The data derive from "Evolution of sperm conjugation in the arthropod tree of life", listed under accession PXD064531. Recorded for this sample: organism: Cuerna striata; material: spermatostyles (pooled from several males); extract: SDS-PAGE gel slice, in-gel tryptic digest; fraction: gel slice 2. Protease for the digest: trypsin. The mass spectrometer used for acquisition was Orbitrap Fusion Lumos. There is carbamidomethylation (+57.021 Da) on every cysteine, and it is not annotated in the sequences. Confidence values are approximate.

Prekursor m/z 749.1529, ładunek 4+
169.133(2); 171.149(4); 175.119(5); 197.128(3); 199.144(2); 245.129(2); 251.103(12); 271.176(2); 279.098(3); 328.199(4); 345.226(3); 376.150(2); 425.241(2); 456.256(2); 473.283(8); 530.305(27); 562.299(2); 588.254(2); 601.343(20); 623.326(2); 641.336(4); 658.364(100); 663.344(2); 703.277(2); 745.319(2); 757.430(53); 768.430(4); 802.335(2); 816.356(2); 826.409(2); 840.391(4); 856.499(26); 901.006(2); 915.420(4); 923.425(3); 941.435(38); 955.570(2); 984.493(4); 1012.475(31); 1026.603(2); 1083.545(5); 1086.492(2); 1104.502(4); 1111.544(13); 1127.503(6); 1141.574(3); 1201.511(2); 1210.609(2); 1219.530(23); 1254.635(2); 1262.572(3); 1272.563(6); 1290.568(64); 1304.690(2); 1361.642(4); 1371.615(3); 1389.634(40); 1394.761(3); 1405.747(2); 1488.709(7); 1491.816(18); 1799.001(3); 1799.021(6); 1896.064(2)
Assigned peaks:
1491.82  y13
768.43  y6
1799.00  y16
1394.76  y12
1896.06  y17
Proposed sequence: VENTLEDVTPPPPLPPSQSVKPFLTYK (prob. 0.60); none of these (prob. 0.40)
Observed mass: 2992.582 Da
Likely also present: DYPVIDHTYDAVVVGAGGAGLR, charge 3, m/z 749.05; its peaks: y1 175.12, b2 279.10, y3 345.23, b3 376.15, y5 473.28, y6 530.31, y7 601.34, y8 658.36, y9 757.43, b7 840.39, y10 856.50, b8 941.44, y11 955.57, y12 1026.60, b9 1104.50, b10 1219.53, b11 1290.57, y14 1304.69, b12 1389.63, y15 1405.75